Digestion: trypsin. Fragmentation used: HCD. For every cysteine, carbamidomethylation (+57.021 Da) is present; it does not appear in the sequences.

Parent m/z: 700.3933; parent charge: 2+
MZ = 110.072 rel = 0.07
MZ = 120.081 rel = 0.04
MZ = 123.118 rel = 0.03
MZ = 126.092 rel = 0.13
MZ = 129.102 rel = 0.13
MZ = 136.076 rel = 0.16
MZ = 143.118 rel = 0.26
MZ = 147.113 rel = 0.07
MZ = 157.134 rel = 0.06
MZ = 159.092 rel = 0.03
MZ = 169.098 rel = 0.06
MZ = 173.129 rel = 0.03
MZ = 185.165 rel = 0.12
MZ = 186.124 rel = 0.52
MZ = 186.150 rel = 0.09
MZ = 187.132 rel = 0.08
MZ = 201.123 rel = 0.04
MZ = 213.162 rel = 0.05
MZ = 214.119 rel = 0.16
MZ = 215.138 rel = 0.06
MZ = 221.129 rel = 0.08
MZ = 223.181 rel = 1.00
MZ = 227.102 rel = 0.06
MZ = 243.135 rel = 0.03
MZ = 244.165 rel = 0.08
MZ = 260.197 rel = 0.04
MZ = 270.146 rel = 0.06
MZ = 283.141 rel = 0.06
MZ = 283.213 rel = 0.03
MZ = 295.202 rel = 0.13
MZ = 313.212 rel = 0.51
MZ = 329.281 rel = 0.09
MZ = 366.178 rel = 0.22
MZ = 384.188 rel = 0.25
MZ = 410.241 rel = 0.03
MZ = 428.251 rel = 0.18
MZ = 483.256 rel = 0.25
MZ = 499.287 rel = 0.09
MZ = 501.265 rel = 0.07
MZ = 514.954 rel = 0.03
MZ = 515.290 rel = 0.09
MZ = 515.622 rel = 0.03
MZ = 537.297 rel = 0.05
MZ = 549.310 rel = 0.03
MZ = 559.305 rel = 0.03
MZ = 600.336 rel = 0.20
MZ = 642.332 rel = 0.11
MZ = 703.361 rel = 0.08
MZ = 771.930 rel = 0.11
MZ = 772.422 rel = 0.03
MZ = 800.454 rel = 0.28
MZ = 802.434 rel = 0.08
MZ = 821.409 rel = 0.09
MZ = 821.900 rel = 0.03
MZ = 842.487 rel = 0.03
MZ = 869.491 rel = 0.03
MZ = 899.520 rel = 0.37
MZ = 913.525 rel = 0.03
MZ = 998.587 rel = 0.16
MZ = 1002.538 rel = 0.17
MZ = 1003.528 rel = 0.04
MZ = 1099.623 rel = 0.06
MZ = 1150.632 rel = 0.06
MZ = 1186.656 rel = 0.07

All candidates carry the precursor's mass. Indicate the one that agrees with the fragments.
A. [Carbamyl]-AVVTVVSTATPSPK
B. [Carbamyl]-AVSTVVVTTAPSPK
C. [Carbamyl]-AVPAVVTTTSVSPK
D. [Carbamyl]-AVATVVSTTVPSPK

[Carbamyl]-AVSTVVVTTAPSPK, candidate B. Tally of matched b and y ions: 7 for A, 11 for B, 4 for C and 6 for D.

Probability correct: 0.99
Fragment annotation: 186.124 a2, 899.520 y9, 800.454 b8, 384.188 b4-H2O, 483.256 b5-H2O, 600.336 b6, 428.251 y4, 214.119 b2, 998.587 y10, 129.102 y1-H2O, 499.287 y5, 244.165 y2, 501.265 b5, 1186.656 y12, 147.113 y1, 270.146 internal TAP, 283.141 b3-H2O, 410.241 y4-H2O